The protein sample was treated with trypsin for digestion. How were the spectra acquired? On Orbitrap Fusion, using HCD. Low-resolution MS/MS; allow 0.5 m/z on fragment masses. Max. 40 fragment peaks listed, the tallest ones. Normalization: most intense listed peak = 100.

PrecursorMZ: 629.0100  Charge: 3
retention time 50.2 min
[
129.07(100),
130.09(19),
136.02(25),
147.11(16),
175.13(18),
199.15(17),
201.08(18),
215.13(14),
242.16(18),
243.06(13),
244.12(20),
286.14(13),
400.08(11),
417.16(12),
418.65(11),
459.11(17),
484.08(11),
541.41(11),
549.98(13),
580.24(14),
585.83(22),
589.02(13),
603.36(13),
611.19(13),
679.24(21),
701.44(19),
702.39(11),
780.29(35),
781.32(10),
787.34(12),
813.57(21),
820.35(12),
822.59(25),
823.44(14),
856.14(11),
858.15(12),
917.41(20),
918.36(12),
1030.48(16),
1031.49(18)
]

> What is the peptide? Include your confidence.
LKEILEEIHTNLYNR
Conf.: near certain, 99%

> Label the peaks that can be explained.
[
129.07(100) none,
130.09(19) none,
136.02(25) Imm-Y,
147.11(16) none,
175.13(18) y1,
199.15(17) none,
201.08(18) none,
215.13(14) none,
242.16(18) b2,
243.06(13) none,
244.12(20) none,
286.14(13) none,
400.08(11) none,
417.16(12) none,
418.65(11) none,
459.11(17) y7^2,
484.08(11) none,
541.41(11) none,
549.98(13) none,
580.24(14) y9^2 or b5-NH3,
585.83(22) none,
589.02(13) none,
603.36(13) none,
611.19(13) none,
679.24(21) y5,
701.44(19) y11^2,
702.39(11) none,
780.29(35) y6,
781.32(10) y6 isotope,
787.34(12) none,
813.57(21) y13-H2O^2,
820.35(12) none,
822.59(25) y13^2,
823.44(14) none,
856.14(11) b14^2,
858.15(12) none,
917.41(20) y7,
918.36(12) y7 isotope,
1030.48(16) y8,
1031.49(18) none
]

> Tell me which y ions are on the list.
y1, y5, y6, y7, y8, y11 and y13.

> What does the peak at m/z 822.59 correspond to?
m/z 822.59 is identified as y13^2, representing the last 13 residues (EILEEIHTNLYNR), charge 2+.

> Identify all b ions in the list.
b2 and b14.